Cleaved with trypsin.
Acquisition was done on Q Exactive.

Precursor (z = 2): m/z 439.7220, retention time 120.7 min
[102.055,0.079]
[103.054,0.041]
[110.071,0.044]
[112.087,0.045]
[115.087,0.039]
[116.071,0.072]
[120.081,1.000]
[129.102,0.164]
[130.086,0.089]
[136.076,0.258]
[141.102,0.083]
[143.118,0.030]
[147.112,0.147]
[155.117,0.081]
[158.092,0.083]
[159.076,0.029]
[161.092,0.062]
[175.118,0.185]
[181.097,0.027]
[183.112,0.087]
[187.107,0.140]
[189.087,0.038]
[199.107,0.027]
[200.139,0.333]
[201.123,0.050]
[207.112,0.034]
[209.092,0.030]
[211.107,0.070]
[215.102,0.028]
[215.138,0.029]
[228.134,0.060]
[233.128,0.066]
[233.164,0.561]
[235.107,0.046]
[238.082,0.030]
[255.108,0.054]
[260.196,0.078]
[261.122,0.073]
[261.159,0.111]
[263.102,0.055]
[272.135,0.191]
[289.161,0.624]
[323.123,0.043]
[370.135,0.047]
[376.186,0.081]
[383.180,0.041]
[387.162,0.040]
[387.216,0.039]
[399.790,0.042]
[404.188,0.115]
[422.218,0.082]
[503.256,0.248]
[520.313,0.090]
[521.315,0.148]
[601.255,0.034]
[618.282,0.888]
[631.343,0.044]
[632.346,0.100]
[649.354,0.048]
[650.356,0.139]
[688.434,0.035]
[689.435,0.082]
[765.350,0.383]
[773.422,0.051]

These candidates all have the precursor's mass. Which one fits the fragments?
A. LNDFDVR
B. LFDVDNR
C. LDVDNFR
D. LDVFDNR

B, LFDVDNR. The number of matched b and y ions is 4 for A, 9 for B, 3 for C and 5 for D.

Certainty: firm, 99%
Ion assignments: 112.087: immonium R-NH3; 120.081: immonium F; 158.092: y(1)-NH3; 175.118: y(1); 187.107: int DV-CO; 215.102: int DV; 233.164: a(2); 235.107: int FD-CO; 261.159: b(2); 263.102: int FD; 272.135: y(2)-NH3; 289.161: y(2); 376.186: b(3); 383.180: y(6)^2; 387.162: y(3)-NH3; 404.188: y(3); 503.256: y(4); 601.255: y(5)-NH3; 618.282: y(5); 765.350: y(6)